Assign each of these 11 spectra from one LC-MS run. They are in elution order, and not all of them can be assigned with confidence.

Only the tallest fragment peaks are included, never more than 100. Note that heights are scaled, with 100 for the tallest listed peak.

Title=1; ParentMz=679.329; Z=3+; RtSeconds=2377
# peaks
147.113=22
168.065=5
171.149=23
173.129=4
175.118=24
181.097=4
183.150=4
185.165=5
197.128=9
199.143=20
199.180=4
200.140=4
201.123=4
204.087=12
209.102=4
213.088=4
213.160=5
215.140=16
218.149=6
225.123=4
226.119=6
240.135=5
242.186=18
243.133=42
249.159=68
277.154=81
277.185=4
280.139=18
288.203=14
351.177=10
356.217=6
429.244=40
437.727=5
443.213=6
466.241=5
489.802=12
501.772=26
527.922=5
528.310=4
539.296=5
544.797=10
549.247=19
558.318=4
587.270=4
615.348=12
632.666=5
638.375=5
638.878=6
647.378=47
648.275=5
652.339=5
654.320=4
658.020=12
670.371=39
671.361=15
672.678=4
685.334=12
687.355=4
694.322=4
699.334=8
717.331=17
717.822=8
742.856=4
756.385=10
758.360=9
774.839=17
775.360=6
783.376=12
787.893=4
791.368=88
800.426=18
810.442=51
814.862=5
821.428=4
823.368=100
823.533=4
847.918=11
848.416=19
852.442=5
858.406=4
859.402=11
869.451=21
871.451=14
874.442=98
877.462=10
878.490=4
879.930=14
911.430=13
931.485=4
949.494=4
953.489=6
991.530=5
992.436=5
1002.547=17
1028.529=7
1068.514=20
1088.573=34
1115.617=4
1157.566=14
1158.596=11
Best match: YLIPDNNDNIRQEQM(ox)R selected as M+1 [70%]; else anything else [30%]
Observed mass: 2034.965 Da (M+1 peak)
Ions assigned: {"y1": 175.118, "a2": 249.159, "b2": 277.154, "y13+++": 549.247, "y11-CH4SO++": 685.334, "b6-NH3": 699.334, "y11++": 717.331, "y12++": 774.839, "y13-CH4SO++": 791.368, "y13-NH3++": 814.862, "y13++": 823.368, "b14-H2O++": 848.416}

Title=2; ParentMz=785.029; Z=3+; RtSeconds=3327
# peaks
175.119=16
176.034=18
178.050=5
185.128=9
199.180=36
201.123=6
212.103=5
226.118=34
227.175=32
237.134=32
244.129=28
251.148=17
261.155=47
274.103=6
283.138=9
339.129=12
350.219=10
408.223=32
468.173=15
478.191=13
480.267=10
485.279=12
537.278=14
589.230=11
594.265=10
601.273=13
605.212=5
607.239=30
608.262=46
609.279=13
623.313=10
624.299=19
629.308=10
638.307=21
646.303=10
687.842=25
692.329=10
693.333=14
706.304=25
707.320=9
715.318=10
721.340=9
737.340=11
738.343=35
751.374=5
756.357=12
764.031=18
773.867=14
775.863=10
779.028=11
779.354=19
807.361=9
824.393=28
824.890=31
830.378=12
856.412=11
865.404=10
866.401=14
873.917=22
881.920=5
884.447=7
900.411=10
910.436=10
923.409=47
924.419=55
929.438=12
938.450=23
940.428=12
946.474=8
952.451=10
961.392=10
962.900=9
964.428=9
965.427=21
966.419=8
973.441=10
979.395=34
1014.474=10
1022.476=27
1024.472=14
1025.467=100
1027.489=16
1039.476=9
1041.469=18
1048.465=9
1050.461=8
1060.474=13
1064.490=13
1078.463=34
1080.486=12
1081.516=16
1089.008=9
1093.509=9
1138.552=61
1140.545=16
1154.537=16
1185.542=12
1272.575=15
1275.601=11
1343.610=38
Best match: unassigned
Observed mass: 2352.065 Da

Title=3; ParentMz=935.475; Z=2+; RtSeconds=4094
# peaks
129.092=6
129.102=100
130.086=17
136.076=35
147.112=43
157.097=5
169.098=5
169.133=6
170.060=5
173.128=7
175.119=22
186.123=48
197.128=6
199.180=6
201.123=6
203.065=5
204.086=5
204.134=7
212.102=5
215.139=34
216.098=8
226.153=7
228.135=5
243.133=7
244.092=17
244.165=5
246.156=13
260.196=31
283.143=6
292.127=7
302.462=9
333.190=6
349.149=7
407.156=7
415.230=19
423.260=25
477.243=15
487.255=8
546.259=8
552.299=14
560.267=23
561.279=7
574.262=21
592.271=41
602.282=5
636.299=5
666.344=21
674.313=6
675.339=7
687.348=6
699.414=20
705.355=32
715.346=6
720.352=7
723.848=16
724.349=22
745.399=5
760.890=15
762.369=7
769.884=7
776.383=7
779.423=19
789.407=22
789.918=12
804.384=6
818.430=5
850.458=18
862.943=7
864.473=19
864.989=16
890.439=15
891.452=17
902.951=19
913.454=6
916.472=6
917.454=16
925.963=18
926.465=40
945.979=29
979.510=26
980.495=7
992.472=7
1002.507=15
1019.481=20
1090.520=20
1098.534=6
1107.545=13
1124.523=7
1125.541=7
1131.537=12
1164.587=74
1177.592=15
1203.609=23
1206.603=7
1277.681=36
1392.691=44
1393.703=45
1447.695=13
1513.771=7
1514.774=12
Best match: SGFGKDLGQEALNEYLK selected as M+1 [99%]
Chemical formula: C83H129N21O28 | Observed mass: 1868.935 Da (M+1 peak)
Ions assigned: {"y1-H2O": 129.102, "y1-NH3": 130.086, "Y immonium": 136.076, "y1": 147.112, "internal GK": 186.123, "internal NE-CO": 216.098, "internal LN": 228.135, "internal NE": 244.092, "y2": 260.196, "b3": 292.127, "internal FGK": 333.190, "b4": 349.149, "internal NEY": 407.156, "y3": 423.260, "b5": 477.243, "y4": 552.299, "b6-H2O": 574.262, "b6": 592.271, "y5": 666.344, "b7-H2O": 687.348, "b7": 705.355, "b14++": 723.848, "b14++ M+1": 724.349, "y13++": 760.890, "b8": 762.369, "y6": 779.423, "y14++": 789.407, "y7": 850.458, "y15++": 862.943, "b9": 890.439, "y16++": 891.452, "p-H2O++": 925.963, "p-NH3++": 926.465, "y8": 979.510, "b10": 1019.481, "b11": 1090.520, "y10": 1164.587, "b12": 1203.609, "y11": 1277.681, "y12": 1392.691, "y12 M+1": 1393.703}

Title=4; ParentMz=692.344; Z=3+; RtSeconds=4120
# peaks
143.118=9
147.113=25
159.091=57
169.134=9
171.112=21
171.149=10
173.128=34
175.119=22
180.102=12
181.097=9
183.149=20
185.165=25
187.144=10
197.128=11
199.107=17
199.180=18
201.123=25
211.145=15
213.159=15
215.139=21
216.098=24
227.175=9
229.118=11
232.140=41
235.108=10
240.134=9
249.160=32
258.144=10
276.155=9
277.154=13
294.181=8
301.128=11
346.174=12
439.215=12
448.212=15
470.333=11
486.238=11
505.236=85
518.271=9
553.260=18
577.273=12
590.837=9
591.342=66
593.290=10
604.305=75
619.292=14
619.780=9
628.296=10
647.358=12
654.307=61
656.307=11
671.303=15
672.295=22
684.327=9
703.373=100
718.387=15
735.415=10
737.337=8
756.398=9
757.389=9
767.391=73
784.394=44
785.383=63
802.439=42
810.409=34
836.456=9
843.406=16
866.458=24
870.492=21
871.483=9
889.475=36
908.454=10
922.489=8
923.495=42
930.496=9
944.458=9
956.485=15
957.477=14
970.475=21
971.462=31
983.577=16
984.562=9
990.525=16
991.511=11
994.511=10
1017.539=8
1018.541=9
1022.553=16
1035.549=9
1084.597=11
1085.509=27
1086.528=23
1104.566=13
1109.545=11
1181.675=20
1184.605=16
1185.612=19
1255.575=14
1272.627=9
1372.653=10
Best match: DRN(deam)GEVLWNTSVVVGTDGR [90%]
Chemical formula: C87H139N27O32 | Observed mass: 2074.010 Da
Ions assigned: {"W immonium": 159.091, "y1": 175.119, "y4-NH3++": 216.098, "y2": 232.140, "internal VGT-H2O": 240.134, "internal VGT": 258.144, "y4": 448.212, "b8++": 486.238, "y5": 505.236, "y6": 604.305, "b11-H2O++": 628.296, "b6": 672.295, "y7": 703.373, "a7": 757.389, "b7": 785.383, "y8": 802.439, "y9": 889.475, "b8": 971.462, "y10": 990.525, "b9": 1085.509, "y11": 1104.566, "b11-H2O": 1255.575, "y12-H2O": 1272.627, "b12": 1372.653}

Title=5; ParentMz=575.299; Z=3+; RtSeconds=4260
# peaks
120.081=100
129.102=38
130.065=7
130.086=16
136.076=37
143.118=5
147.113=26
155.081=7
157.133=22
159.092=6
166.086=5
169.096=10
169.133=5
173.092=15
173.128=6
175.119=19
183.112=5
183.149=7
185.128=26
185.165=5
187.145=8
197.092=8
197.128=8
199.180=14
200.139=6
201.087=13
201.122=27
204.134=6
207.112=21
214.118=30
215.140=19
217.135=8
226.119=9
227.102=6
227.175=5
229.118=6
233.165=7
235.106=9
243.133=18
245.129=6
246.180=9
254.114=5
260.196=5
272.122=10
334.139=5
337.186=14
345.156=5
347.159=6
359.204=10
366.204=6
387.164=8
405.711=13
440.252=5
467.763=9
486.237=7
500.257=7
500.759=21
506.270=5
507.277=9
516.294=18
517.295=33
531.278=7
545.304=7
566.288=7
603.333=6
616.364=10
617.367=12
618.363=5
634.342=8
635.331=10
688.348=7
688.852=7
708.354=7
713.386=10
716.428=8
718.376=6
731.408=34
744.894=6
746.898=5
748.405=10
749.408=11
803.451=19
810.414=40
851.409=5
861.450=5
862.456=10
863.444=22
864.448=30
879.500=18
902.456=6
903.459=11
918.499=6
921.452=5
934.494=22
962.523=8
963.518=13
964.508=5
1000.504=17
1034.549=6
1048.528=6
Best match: SFIGEFYPDKLGPPR selected as M+1 [25%]; else anything else [75%]
Observed mass: 1722.875 Da (M+1 peak)
Ions assigned: {"F immonium": 120.081, "Y immonium": 136.076, "y1": 175.119, "a2": 207.112, "b2": 235.106, "y8++": 440.252, "y12++": 688.348, "y12++ M+1": 688.852, "y13++": 744.894, "y8": 879.500}

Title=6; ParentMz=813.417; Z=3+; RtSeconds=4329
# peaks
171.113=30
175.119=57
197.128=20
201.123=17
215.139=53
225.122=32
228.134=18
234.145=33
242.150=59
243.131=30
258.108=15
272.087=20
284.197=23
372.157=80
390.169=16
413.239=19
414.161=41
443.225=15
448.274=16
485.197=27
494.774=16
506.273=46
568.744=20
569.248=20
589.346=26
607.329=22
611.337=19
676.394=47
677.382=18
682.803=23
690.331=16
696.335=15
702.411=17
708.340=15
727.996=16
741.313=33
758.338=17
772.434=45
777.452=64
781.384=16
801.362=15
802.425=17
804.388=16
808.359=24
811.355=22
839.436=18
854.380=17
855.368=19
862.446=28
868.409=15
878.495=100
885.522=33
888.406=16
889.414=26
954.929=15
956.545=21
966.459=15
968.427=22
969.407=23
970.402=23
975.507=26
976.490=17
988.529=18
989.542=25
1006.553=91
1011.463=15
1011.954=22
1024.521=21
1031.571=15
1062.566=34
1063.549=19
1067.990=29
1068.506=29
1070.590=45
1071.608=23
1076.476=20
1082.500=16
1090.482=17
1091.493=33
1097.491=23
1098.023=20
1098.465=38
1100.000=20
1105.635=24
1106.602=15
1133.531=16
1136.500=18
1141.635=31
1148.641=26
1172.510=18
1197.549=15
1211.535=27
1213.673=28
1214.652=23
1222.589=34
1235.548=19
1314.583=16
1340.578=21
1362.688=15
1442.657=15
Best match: EIM(ox)VDDDLKDAAVQTTSTLTVR selected as M+1 [90%]
Chemical formula: C101H173N27O40S | Observed mass: 2437.229 Da (M+1 peak)
Ions assigned: {"y1": 175.119, "a2": 215.139, "b2-H2O": 225.122, "internal AAV": 242.150, "b2": 243.131, "internal DAA": 258.108, "b3-H2O": 372.157, "b3": 390.169, "y9-H2O++": 494.774, "y6": 676.394, "y7": 777.452, "y8": 878.495, "b18-H2O++": 966.459, "y9-H2O": 988.529, "y9-NH3": 989.542, "y9": 1006.553, "y19++": 1024.521, "b20++": 1082.500, "y10": 1105.635, "b10-H2O": 1172.510, "b12-H2O": 1314.583}

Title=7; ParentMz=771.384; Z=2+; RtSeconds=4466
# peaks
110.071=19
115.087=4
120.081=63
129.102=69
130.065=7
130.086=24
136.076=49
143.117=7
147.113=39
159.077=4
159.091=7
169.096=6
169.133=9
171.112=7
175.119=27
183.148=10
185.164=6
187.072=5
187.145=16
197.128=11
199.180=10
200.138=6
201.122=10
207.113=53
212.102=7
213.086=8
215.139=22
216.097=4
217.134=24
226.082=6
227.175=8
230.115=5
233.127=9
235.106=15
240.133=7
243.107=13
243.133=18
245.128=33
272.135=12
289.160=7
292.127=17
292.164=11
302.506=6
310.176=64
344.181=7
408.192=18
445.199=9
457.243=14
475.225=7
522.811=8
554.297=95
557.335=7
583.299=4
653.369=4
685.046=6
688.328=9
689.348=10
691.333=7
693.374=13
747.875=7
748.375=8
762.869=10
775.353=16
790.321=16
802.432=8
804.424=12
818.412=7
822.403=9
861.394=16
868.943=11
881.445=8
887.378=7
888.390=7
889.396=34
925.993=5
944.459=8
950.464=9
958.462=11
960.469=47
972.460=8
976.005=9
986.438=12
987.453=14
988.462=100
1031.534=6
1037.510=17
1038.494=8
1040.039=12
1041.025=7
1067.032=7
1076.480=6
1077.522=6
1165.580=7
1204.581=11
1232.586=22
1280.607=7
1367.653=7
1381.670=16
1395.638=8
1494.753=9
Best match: RDWW(diox)NVVPFYK [45%]; else RDW(diox)WNVVPFYK [40%]; else anything else [15%]
Same sequence; the site is what is uncertain.
Observed mass: 1540.753 Da
Ions assigned, taking the likeliest candidate: {"F immonium": 120.081, "y1-H2O": 129.102, "y1-NH3": 130.086, "Y immonium": 136.076, "y1": 147.113, "W immonium": 159.091, "b2": 272.135, "y2-H2O": 292.164, "y2": 310.176, "internal PFY": 408.192, "b6++": 445.199, "y3": 457.243, "y4": 554.297, "y5": 653.369, "p-NH3++": 762.869, "b5": 790.321, "a6": 861.394, "b6": 889.396, "a7": 960.469, "b7": 988.462, "a9": 1204.581, "b9": 1232.586, "y10-H2O": 1367.653, "b10": 1395.638}

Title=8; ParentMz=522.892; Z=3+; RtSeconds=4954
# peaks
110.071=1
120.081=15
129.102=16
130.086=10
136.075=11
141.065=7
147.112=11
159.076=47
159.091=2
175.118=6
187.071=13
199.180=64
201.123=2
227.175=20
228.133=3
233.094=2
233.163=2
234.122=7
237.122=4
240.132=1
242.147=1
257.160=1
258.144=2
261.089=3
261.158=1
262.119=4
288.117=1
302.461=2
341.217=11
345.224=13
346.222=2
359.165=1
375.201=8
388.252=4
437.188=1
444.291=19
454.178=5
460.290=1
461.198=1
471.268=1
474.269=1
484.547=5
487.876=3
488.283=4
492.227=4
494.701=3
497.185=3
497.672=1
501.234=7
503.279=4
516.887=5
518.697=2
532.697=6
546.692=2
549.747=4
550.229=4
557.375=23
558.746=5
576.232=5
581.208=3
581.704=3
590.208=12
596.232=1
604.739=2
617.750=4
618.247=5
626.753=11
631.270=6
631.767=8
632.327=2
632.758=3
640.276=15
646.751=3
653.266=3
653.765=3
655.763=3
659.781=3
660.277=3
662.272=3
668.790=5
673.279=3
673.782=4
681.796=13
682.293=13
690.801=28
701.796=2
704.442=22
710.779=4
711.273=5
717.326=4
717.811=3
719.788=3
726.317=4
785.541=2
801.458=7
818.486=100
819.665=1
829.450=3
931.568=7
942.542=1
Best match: DATYDAFLEDLQK, carrying a calcium ion in place of two protons (+37.947 Da) at an undetermined site [90%]
Observed mass: 1565.654 Da
Ions assigned: {"F immonium": 120.081, "y1-H2O": 129.102, "y1-NH3": 130.086, "Y immonium": 136.075, "y1": 147.112, "a2": 159.076, "b2": 187.071, "y2-H2O": 257.160, "y2-NH3": 258.144, "b3": 288.117, "y3": 388.252, "y12+++": 484.547, "y4": 503.279, "p-H2O+++": 516.887, "y9-NH3++": 550.229, "y9++": 558.746, "y10-H2O++": 631.270, "y10-NH3++": 631.767, "y5": 632.327, "y10++": 640.276, "y11-H2O++": 681.796, "y11-NH3++": 682.293, "y11++": 690.801, "y12-NH3++": 717.811, "y12++": 726.317}

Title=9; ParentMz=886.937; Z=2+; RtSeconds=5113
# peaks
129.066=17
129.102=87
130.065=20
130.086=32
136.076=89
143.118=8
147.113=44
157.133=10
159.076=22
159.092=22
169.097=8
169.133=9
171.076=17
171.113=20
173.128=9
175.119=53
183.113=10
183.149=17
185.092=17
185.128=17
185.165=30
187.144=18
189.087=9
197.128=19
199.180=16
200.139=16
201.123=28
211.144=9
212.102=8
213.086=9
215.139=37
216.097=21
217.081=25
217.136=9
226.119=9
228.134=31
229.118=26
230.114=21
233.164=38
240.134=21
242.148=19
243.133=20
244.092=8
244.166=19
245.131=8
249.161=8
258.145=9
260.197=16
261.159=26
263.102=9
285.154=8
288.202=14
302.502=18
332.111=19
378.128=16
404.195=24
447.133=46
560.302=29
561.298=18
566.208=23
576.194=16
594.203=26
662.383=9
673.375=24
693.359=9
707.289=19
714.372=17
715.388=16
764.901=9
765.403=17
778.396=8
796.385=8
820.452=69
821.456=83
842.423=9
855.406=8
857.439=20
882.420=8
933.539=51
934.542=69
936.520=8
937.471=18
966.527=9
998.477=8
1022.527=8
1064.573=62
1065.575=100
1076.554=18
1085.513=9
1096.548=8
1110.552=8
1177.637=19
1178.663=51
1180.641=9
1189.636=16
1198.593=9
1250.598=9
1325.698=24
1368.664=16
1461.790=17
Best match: TDDDFLMIFLRPC(cam)K selected as M+2 [99%]
Chemical formula: C79H123N19O23S2 | Observed mass: 1771.859 Da (M+2 peak)
Ions assigned: {"y1-H2O": 129.102, "y1-NH3": 130.086, "y1": 147.113, "a2": 189.087, "b2": 217.081, "b3": 332.111, "internal DDF": 378.128, "y3": 404.195, "b4": 447.133, "y4": 560.302, "a5": 566.208, "b5-H2O": 576.194, "b5": 594.203, "y5": 673.375, "b6": 707.289, "y6": 820.452, "y6 M+1": 821.456, "y7": 933.539, "y7 M+1": 934.542, "y8": 1064.573, "y8 M+1": 1065.575, "y9": 1177.637}

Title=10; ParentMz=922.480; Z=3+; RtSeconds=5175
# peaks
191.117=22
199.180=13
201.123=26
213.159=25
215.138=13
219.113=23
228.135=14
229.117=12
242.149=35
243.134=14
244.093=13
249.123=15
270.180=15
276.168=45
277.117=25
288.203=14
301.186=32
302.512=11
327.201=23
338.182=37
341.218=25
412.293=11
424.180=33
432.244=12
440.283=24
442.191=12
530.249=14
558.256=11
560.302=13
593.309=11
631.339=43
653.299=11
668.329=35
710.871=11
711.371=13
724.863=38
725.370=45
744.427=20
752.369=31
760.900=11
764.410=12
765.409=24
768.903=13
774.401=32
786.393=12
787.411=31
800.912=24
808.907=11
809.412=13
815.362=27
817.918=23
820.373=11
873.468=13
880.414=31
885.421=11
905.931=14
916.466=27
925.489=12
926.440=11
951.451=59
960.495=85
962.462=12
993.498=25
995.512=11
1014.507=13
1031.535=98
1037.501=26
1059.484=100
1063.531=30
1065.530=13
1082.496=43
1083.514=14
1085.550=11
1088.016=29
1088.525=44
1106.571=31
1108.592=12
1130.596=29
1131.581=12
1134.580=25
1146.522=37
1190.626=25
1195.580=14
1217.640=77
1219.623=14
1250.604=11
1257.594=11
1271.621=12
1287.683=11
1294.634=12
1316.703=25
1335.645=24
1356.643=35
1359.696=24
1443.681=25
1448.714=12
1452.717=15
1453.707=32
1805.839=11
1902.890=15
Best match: VLNEHQKDIEELVSVASELAQDVAK selected as M+1 [99%]
Chemical formula: C119H198N32O43 | Observed mass: 2764.418 Da (M+1 peak)
Ions assigned: {"y2-NH3": 201.123, "b2": 213.159, "b3": 327.201, "y4": 432.244, "y5": 560.302, "b5": 593.309, "y6": 631.339, "b11++": 668.329, "b12++": 724.863, "b12++ M+1": 725.370, "y7": 744.427, "b13-H2O++": 765.409, "b13++": 774.401, "b14-H2O++": 808.907, "b14-NH3++": 809.412, "b14++": 817.918, "y8": 873.468, "p-NH3+++": 916.466, "y9": 960.495, "y10-NH3": 1014.507, "y10": 1031.535, "y11": 1130.596, "y12": 1217.640, "y22++": 1219.623, "y13": 1316.703, "b11": 1335.645, "b12": 1448.714}

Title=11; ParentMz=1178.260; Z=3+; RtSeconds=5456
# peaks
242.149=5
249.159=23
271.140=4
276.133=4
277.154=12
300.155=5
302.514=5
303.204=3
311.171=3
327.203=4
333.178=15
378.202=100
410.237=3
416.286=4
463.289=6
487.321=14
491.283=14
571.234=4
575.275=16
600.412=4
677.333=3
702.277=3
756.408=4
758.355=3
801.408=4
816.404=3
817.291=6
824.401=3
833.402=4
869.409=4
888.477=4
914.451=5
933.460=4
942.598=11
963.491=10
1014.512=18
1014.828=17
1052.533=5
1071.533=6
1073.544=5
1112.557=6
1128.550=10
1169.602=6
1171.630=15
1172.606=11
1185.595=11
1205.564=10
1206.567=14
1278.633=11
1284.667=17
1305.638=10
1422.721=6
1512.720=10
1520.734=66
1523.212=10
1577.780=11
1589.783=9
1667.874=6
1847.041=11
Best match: TIYIPTNEEMDVYDAAEKYINDGTALIALVGK selected as M+2 [75%]; else TIYIPTN(deam)EEMDVYDAAEKYINDGTALIALVGK selected as M+1 [15%]
The 1 Da shift has two readings: isotope or deamidation.
Observed mass: 3531.758 Da (M+2 peak)
Ions assigned, taking the likeliest candidate: {"y3": 303.204, "b3": 378.202, "y4": 416.286, "y10-NH3++": 463.289, "y5": 487.321, "b4": 491.283, "internal PTNEE": 571.234, "y6": 600.412, "internal PTNEEM": 702.277, "b8-H2O": 914.451, "y10": 942.598, "y28++": 1520.734, "y18": 1847.041}

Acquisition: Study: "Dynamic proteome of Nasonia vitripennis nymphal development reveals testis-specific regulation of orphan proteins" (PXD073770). Taxonomy: Nasonia vitripennis. The digest was prepared with trypsin. MS used: Q Exactive HF.